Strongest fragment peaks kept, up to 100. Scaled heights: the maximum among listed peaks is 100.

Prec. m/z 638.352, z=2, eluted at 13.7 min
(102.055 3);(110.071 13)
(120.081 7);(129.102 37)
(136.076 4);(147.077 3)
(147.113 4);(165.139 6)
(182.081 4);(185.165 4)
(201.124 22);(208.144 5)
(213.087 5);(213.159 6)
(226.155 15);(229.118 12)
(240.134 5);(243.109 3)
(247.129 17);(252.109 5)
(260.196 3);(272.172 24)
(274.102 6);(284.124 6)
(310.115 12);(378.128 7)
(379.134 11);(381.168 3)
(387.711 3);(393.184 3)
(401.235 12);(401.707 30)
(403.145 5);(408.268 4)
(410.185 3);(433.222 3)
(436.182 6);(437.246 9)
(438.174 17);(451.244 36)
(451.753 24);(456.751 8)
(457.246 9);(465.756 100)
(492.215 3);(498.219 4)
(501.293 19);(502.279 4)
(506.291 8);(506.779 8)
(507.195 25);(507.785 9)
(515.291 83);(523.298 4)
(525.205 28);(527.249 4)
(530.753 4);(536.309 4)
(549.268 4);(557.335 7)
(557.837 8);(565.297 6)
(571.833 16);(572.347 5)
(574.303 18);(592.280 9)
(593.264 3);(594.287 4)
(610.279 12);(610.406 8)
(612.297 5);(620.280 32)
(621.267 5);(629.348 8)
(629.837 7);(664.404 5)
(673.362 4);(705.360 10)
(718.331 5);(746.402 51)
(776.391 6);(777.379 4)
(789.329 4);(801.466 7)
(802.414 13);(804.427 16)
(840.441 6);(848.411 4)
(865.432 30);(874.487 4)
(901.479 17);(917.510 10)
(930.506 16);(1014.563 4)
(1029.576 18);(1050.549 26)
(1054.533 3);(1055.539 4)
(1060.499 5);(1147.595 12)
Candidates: {"KPPIIDHEVID": "secure, 99%"}
PTMs: none
Formula: C58H94N14O18
Matched intensity: 39%
Bonds covered: 7 of 10
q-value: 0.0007
Measured neutral mass: 1274.689 Da
Peptide ends: one end was not made by the enzyme
Order not shown by the fragments: P3-D6
Assigned peaks: 465.756 [b8++]; 515.291 [b9++]; 1050.549 [y9]; 1029.576 [b9]; 574.303 [y10++]; 247.129 [y2]; 571.833 [b10++]; 930.506 [b8]; 226.155 [b2]; 110.071 [immonium H]; 401.235 [b7++]; 229.118 [y2-H2O]; 1147.595 [y10]; 705.360 [internal-PIIDHE]; 457.246 [b8-NH3++]; 456.751 [b8-H2O++]; 506.779 [b9-NH3++]; 506.291 [b9-H2O++]; 629.348 [precursor-H2O++]; 629.837 [precursor-NH3++]; 801.466 [b7]; 565.297 [y10-H2O++]; 208.144 [b2-H2O]; 612.297 [y5]; 664.404 [b6]; 594.287 [y5-H2O]; 536.309 [internal-PPIID]; 102.055 [immonium E]

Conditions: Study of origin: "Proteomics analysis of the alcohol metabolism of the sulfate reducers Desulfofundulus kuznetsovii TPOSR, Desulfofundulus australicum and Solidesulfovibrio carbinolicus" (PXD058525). Recorded for this sample: organism: Desulfofundulus kuznetsovii; strain: TPOSR; material: cells; genotype: wild type; treatment: electron donor: butanol; dose: 5 mM; medium: sulfate basal medium with cobalt and vitamin B12; time: mid-exponential phase; setting: 55 °C. Digestion of the proteins employed trypsin. How were the spectra acquired? On Orbitrap Exploris 480, using HCD.